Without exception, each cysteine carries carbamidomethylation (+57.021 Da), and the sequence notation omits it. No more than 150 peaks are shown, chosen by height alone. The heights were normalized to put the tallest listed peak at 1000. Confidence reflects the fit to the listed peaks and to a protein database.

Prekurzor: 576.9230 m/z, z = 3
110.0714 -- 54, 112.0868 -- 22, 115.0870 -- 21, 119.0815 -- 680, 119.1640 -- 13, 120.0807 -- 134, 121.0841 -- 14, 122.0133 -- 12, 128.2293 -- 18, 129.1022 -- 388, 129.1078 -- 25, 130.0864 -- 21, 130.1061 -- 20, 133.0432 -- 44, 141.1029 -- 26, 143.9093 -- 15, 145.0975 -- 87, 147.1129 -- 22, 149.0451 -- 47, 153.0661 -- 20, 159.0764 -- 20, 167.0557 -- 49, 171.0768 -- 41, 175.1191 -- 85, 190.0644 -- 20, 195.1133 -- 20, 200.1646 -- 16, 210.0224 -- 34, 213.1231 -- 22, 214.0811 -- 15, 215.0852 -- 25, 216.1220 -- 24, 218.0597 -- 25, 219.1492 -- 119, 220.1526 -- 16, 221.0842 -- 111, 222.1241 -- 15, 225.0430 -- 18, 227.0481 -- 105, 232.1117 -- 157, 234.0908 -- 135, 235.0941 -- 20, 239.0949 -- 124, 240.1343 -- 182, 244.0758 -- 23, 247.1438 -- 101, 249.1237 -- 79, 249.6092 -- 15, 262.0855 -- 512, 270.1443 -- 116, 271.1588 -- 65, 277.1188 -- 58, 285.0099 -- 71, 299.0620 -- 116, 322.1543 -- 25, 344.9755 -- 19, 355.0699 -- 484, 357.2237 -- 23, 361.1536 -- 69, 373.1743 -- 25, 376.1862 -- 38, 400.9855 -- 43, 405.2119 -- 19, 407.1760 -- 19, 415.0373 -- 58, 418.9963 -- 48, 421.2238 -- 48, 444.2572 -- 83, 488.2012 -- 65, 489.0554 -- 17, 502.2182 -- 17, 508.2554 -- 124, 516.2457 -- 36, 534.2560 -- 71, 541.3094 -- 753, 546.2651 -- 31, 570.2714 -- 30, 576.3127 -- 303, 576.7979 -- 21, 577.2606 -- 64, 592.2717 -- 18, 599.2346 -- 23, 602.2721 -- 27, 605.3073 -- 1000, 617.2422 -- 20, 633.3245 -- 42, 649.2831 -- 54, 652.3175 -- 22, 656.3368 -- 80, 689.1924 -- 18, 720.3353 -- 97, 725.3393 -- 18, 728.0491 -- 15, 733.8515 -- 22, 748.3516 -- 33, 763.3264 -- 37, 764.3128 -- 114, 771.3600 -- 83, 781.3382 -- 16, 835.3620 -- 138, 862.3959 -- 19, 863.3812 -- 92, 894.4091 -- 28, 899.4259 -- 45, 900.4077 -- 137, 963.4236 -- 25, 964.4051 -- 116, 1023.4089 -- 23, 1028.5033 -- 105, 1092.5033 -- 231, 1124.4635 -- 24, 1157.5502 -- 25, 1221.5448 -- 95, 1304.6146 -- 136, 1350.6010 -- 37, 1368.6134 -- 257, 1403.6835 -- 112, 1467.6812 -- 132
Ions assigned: 175.1191 is y(1), 322.1543 is y(2), 421.2238 is y(3), 508.2554 is y(4), 605.3073 is y(5), 720.3353 is y(6), 835.3620 is y(7), 964.4051 is y(8), 1092.5033 is y(9), 1221.5448 is y(10), 1368.6134 is y(11), 1467.6812 is y(12), 262.0855 is b(2), 361.1536 is b(3), 894.4091 is b(7), 1124.4635 is b(9), 153.0661 is y(2)-NH3 2+, 357.2237 is y(3)-CH4SO, 444.2572 is y(4)-CH4SO, 541.3094 is y(5)-CH4SO, 656.3368 is y(6)-CH4SO, 771.3600 is y(7)-CH4SO, 900.4077 is y(8)-CH4SO, 1028.5033 is y(9)-CH4SO, 1157.5502 is y(10)-CH4SO, 602.2721 is y(10)-H2O 2+, 1304.6146 is y(11)-CH4SO, 1350.6010 is y(11)-H2O, 1403.6835 is y(12)-CH4SO, 725.3393 is y(12)-H2O 2+, 244.0758 is b(2)-H2O, 234.0908 is a(2), 373.1743 is KEN[Deamidated] internal, 376.1862 is VFE internal, 405.2119 is FEK internal, 407.1760 is CVF internal, 488.2012 is KEN[Deamidated]D internal, 502.2182 is EKEN[Deamidated] internal, 534.2560 is FEKE internal, 112.0868 is imm. R-NH3, 120.0807 is imm. F, 133.0432 is imm. C(cam), 121.0841 is imm. F 13C, 235.0941 is a(2) 13C
Candidate peptides:
  TCVFEKEN[Deamidated]DPSVM[Oxidation]R	99%
Chemical formula: C71H113N19O27S2
Precursor mass error: -1.3 ppm
Matched intensity: 51%
Bonds covered: 12 of 13
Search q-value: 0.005
From protein: Acetyl-CoA carboxylase 1 (ACACA, Q13085)
Position in protein: 742-755
Neutral mass: 1727.747 Da
Order not fixed by the main ion series: T1-C2

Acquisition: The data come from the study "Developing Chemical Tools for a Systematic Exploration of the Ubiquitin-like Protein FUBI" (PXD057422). Sample: Homo sapiens. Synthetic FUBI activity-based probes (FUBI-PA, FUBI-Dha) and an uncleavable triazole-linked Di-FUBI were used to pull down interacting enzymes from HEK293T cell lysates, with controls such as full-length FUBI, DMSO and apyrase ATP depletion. Recorded for this sample: strain: HEK293T; material: cell lysate pulldown; extract: neutravidin affinity pulldown. For digestion, trypsin was used. For these measurements the instrument was Orbitrap Exploris 480. Fragment m/z values are singly charged equivalents where a charge could be assigned, and as recorded otherwise.